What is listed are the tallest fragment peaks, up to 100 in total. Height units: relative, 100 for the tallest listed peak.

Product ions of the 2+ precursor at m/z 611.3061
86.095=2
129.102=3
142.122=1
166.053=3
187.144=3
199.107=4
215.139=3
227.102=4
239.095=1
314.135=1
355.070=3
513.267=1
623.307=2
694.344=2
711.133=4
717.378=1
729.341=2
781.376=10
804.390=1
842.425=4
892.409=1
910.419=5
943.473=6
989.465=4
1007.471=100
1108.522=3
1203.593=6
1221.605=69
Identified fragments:
166.053 y1
623.307 y5
694.344 y6
781.376 y7
910.419 y8
1007.471 y9
1108.522 y10
215.139 b2
943.473 b9
717.378 y7-CH4SO
892.409 y8-H2O
989.465 y9-H2O
187.144 a2
1221.605 precursor
199.107 internal TP
227.102 internal PE
314.135 internal PES
513.267 internal PESAK
86.095 imm(L/I)
Matches:
1) LTPESAKTDLM(ox), 0.99
Mods: oxidation on M11 | Formula: C51H88N12O20S | Intensity explained: 90% | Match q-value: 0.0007 | From protein: Protocadherin-10 (PCDH10, Q9P2E7) | Precursor neutral mass: 1220.598 Da

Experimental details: The sample under study is from Homo sapiens. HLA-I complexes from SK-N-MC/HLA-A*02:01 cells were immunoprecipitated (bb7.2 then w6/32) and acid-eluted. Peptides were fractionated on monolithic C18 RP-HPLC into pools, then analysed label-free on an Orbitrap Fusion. Recorded for this sample: run type: fraction series; strain: SK-N-MC expressing HLA-A*02:01; material: cells; health: Ewing sarcoma; treatment: untreated; extract: HLA class I peptides (bb7.2 immunoprecipitation); fraction: 6. The analysis was done without digesting the sample with a protease. MS/MS acquired on Orbitrap Fusion.